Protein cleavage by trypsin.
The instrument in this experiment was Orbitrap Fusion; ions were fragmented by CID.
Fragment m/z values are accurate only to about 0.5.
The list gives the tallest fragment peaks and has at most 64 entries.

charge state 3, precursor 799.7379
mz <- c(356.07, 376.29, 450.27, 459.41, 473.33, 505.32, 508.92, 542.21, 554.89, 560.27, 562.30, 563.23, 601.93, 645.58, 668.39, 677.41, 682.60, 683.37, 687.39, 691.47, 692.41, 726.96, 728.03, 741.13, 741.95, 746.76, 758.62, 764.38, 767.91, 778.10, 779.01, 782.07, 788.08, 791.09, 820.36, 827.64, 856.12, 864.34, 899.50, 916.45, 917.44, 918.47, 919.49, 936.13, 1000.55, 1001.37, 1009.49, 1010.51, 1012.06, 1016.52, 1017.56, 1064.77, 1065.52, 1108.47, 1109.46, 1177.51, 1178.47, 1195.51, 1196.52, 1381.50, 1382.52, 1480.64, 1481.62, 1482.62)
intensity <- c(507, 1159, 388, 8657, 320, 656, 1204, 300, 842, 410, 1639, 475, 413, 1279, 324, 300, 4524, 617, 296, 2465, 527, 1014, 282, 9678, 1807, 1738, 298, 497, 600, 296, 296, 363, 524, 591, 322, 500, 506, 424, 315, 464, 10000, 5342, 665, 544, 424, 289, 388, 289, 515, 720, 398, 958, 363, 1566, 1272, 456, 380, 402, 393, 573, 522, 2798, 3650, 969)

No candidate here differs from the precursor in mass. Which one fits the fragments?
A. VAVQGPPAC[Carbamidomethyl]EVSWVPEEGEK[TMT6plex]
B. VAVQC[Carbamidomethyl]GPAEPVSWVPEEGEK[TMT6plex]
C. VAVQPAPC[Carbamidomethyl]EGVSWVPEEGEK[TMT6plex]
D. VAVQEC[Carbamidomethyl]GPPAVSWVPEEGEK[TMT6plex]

Selected: D, VAVQEC[Carbamidomethyl]GPPAVSWVPEEGEK[TMT6plex].

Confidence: firm
Fragment assignments: 917.44 -> y6, 741.13 -> b14²⁺, 459.41 -> y6²⁺, 682.60 -> b13-H2O²⁺, 1480.64 -> b14, 691.47 -> b13²⁺ or y4, 562.30 -> y3, 1108.47 -> b11, 645.58 -> y9²⁺, 1109.46 -> b11 iso1, 508.92 -> y7²⁺, 376.29 -> y1, 1064.77 -> y17²⁺, 554.89 -> b11²⁺, 1016.52 -> y7, 505.32 -> y2, 1381.50 -> b13, 936.13 -> y15²⁺, 1382.52 -> b13 iso1, 856.12 -> y14²⁺, 827.64 -> y13²⁺, 563.23 -> y3 iso1, 1177.51 -> b12-H2O, 1000.55 -> y16²⁺, 601.93 -> y8²⁺, 1195.51 -> b12, 1017.56 -> y7 iso1, 1009.49 -> b10, 820.36 -> y5, 899.50 -> y6-H2O, 687.39 -> b6, 1010.51 -> b10 iso1